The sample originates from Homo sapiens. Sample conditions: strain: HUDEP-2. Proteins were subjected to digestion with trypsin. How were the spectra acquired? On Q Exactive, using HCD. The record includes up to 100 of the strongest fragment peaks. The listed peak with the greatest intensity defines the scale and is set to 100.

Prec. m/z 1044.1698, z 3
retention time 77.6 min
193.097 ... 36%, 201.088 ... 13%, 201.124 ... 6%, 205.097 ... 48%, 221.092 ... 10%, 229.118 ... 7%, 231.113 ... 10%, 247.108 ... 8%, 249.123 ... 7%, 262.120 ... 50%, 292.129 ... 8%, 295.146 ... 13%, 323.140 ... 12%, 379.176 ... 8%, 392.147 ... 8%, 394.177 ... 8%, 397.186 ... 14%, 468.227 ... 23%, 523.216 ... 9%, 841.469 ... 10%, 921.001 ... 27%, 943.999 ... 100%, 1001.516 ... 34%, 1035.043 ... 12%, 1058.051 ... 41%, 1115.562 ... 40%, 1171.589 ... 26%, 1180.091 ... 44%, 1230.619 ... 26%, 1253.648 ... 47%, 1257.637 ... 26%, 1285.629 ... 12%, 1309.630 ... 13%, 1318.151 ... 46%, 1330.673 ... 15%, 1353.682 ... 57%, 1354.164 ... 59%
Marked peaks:
m/z 943.999: y17++
m/z 1001.516: y18++
m/z 1058.051: y19++
m/z 1115.562: y20++
m/z 1180.091: y21++
m/z 1253.648: y22++
m/z 1318.151: y23++
m/z 1353.682: y24++
m/z 205.097: b2+
m/z 262.120: b3+
m/z 1285.629: y11-NH3+
m/z 1171.589: y21-NH3++
m/z 1309.630: y23-NH3++
m/z 193.097: internal-GY-CO
m/z 201.088: internal-AE
m/z 201.124: internal-SL
m/z 221.092: internal-GY
m/z 229.118: internal-DL
m/z 292.129: internal-GYA
m/z 392.147: internal-FED
Hits:
1. GFGYAEFEDLDSLLSALS[+27.9949]LNEESLGNRR (prob. 10%)
2. GFGYAEFEDLDSLLSALSLNEES[+27.9949]LGNRR (prob. 10%)
3. GFGYAEFEDLDS[+27.9949]LLSALSLNEESLGNRR (prob. 10%)
4. GFGYAEFEDLDSLLS[+27.9949]ALSLNEESLGNRR (prob. 10%)
Precursor neutral mass: 3129.488 Da